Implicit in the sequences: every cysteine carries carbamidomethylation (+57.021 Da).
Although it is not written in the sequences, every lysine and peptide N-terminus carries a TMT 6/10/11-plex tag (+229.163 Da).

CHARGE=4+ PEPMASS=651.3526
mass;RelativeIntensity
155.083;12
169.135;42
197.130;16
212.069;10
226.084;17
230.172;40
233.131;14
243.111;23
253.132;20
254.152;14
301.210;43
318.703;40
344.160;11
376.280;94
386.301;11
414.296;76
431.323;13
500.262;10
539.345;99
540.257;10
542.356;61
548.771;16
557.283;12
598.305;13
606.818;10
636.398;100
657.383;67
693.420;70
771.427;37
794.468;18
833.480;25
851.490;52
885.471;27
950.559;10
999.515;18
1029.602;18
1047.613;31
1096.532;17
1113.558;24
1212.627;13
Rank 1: ALQDNNNNVNQTPVGTGPYK (confidence 99%)
Modified residues: only the fixed ones
Explained intensity: 88%
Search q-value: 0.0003
Protein's organism: Desulfitobacterium hafniense
Assignments: 155.083: int(GP) | 169.135: int(PV-CO) | 197.130: int(PV) | 230.172: cleaved tag | 243.111: int(NQ) | 254.152: int(PVG) | 301.210: b1 | 318.703: y3^2 | 344.160: int(NQT) | 376.280: y1 | 386.301: a2 | 414.296: b2 | 539.345: y2 | 542.356: b3 | 636.398: y3 | 657.383: b4 | 693.420: y4 | 771.427: b5 | 794.468: y5 | 833.480: y6-H2O | 851.490: y6 | 885.471: b6 | 950.559: y7 | 999.515: b7 | 1029.602: y8-H2O | 1047.613: y8 | 1096.532: b8-NH3 | 1113.558: b8 | 1212.627: b9

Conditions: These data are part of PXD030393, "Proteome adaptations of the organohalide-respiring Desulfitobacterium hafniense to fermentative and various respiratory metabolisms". organism=Desulfitobacterium hafniense DCB-2. Conditions of this sample: strain: DCB-2; material: cells; extract: OFF-Gel peptide fraction; fraction: 05. Digestion was done with trypsin. Spectra were acquired by HCD fragmentation; the instrument was Orbitrap Fusion Lumos.